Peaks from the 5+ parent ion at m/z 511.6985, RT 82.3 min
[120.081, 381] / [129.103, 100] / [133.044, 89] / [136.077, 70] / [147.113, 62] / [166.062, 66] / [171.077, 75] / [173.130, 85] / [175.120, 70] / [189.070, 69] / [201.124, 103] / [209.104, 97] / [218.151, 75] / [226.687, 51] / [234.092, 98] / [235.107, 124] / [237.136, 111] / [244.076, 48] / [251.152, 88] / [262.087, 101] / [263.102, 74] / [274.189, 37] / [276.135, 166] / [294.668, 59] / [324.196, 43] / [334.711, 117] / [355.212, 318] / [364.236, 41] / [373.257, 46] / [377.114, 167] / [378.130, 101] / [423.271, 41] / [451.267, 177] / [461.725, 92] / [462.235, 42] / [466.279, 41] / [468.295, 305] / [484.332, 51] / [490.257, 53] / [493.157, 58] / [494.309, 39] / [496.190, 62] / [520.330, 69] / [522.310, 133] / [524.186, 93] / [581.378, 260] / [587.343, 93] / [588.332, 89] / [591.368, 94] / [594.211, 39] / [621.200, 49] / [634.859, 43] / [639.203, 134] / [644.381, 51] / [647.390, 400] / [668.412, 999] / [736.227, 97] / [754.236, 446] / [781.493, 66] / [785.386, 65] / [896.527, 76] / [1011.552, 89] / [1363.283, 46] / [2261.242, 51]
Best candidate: RLEVKPHALELPDKHSLAFVVR - 0.90
Modifications: none
Elemental formula: C117H192N34O30
Monoisotopic mass: 2553.4544 Da
Intensity explained: 12%
Backbone bonds with an ion: 8 of 21
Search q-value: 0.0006
Protein match: Ribosomal protein uL30-like (RPL7L1, Q6DKI1)
Location: 80-101
Residues the ladder does not order: R1-A8, L9-E10, P12-L17
Labelled peaks: 120.081 immonium F, 175.120 y1, 274.189 y2, 373.257 y3, 466.279 b8^2+, 520.330 y4, 587.343 b10^2+, 591.368 y5, 634.859 y11^2+
Likely also present: C[+57.0215]TDFDDISLLHAK, 3+, precursor 512.24. Ions: 147.113 y1, 218.151 y2, 262.087 b2, 355.212 y3, 377.114 b3, 468.295 y4, 524.186 b4, 581.378 y5, 668.412 y6, 754.236 b6, 781.493 y7, 896.527 y8, 1011.552 y9

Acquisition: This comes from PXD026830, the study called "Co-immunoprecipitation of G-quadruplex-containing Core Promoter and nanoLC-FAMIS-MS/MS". Organism of origin: Homo sapiens. The study asks how G-quadruplex structures in core promoter DNA influence transcription by identifying nuclear proteins that bind a biotin-labeled G4-forming core promoter DNA. Pull-downs with HEK293T nuclear extract were done with or without the G4-stabilizing ligand TMPyP4 (20 µM). Cleavage enzyme: trypsin. Fragment spectra were generated by HCD and measured on Orbitrap Exploris 480.